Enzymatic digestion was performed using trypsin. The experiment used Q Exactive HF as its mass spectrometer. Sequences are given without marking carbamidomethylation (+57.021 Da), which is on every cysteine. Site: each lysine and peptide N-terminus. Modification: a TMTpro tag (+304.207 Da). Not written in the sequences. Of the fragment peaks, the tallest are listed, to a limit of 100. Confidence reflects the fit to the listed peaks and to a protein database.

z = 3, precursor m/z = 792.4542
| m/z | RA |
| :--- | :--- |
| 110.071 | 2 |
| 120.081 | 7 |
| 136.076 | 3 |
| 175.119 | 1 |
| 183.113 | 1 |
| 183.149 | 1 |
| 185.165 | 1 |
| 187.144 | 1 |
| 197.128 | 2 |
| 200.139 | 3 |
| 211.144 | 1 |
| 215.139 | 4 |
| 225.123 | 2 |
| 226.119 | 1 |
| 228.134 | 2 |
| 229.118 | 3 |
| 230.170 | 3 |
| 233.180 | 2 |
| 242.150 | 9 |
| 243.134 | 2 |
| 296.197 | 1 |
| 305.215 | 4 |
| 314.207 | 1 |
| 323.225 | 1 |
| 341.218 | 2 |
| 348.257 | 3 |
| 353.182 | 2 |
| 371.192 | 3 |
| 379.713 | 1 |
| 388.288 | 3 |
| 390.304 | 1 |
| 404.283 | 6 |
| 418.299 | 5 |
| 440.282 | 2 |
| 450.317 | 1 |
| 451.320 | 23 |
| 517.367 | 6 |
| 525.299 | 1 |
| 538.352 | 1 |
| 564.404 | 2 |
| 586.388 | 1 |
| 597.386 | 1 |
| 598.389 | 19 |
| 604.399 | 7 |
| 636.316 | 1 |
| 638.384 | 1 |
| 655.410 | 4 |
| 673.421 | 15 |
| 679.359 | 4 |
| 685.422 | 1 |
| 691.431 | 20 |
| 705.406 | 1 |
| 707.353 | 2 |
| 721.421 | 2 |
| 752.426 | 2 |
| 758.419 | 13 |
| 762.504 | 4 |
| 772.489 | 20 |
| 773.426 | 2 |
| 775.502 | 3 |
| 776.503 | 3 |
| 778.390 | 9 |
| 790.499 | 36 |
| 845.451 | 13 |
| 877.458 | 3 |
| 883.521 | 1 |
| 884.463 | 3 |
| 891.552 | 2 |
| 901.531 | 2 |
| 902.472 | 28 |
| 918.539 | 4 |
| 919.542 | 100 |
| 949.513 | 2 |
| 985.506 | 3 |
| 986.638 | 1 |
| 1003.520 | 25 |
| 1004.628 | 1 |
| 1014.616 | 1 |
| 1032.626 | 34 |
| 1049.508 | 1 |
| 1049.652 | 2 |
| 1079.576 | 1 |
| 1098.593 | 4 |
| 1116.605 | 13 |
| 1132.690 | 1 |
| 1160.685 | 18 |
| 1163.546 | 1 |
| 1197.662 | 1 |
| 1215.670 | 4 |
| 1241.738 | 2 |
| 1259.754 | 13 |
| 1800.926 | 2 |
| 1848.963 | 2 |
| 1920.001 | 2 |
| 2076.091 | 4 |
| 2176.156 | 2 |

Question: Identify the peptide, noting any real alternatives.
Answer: VLSSVELQVLTGSCFK
Posterior probability: 99%

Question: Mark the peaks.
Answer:
451.320: y(1)
598.389: y(2)
758.419: y(3)
379.713: y(3)++
845.451: y(4)
902.472: y(5)
1003.520: y(6)
1116.605: y(7)
1215.670: y(8)
404.283: b(1)
517.367: b(2)
604.399: b(3)
691.431: b(4)
790.499: b(5)
919.542: b(6)
1032.626: b(7)
1160.685: b(8)
1259.754: b(9)
884.463: y(5)-H2O
985.506: y(6)-H2O
1098.593: y(7)-H2O
1197.662: y(8)-H2O
586.388: b(3)-H2O
673.421: b(4)-H2O
772.489: b(5)-H2O
901.531: b(6)-H2O
1014.616: b(7)-H2O
1241.738: b(9)-H2O
762.504: a(5)
891.552: a(6)
1004.628: a(7)
1132.690: a(8)
187.144: internal LT-CO
197.128: internal LT-H2O
200.139: internal QV-CO
215.139: internal LT
225.123: internal EL-H2O
228.134: internal QV
229.118: internal VE
242.150: internal LQ
243.134: internal EL
296.197: internal VLT-H2O
314.207: internal VLT
341.218: internal LQV
353.182: internal ELQ-H2O
371.192: internal ELQ
120.081: imm F
305.215: intact tag

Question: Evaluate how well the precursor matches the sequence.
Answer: The error is -0.8 ppm relative to the theoretical m/z of 792.4548.

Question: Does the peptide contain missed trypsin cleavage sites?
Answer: No, none.